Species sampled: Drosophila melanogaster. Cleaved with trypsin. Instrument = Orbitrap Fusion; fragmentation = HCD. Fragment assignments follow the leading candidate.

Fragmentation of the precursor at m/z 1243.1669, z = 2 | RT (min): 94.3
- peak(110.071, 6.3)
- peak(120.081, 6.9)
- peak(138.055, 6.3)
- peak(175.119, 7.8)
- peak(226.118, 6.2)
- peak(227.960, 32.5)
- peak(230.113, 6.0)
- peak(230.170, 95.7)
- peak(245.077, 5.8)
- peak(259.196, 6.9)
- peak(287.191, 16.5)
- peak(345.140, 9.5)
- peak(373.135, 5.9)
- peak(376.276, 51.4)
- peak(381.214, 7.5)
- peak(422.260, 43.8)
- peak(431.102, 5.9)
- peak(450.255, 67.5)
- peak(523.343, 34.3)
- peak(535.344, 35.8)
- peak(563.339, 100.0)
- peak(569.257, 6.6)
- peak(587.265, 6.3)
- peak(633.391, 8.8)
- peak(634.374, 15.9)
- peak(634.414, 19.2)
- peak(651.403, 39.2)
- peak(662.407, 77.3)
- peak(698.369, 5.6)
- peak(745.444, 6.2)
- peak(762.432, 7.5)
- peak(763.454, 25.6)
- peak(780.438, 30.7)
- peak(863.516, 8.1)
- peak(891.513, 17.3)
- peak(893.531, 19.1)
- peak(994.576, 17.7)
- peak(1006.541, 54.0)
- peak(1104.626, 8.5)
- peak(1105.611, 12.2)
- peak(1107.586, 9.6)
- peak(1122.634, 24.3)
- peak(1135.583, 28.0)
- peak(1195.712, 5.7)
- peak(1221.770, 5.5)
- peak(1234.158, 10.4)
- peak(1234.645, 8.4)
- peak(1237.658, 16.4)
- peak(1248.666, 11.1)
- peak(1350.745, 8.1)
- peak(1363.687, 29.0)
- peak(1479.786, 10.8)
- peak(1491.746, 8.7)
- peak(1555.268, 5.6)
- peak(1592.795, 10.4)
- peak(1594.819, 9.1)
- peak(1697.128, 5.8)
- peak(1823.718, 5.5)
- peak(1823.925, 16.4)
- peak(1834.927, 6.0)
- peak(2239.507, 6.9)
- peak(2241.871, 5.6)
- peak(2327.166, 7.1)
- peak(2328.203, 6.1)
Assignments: 563.34 b3; 230.17 whole tag; 662.41 b4; 450.26 b2; 1006.54 b7; 376.28 y1; 422.26 a2; 651.40 y3; 535.34 a3; 523.34 y2; 780.44 y4; 1363.69 b10; 1135.58 b8; 763.45 b5; 1122.63 y7; 634.41 a4; 893.53 y5; 994.58 y6; 891.51 b6; 287.19 b1; 1237.66 y8; 1823.93 y13; 634.37 y3-NH3; 1105.61 y7-NH3; 1248.67 b9; 1479.79 y10; 1592.80 b12; 1234.16 prec-H2O 2+; 1107.59 a8; 345.14 int TQD; 1594.82 y11; 633.39 y3-H2O; 1491.75 b11; 1104.63 y7-H2O; 1234.65 prec-NH3 2+; 863.52 a6; 1350.75 y9; 762.43 y4-H2O; 120.08 imm. F; 259.20 a1; 745.44 b5-H2O; 1834.93 b14; 230.11 int TQ; 373.14 int QDE; 245.08 int DE
Top candidate: [TMT6plex]-GYLVTQDELDQTLEQFK[TMT6plex] (confident)
Mods: a TMT 6/10/11-plex tag on the N-terminus and a TMT 6/10/11-plex tag on K17 | Calculated monoisotopic mass: 2484.3154 Da | Precursor mass error: +1.6 ppm | Cleavages seen: 16 of 16 | Protein's organism: Drosophila melanogaster | Residues the ladder does not order: none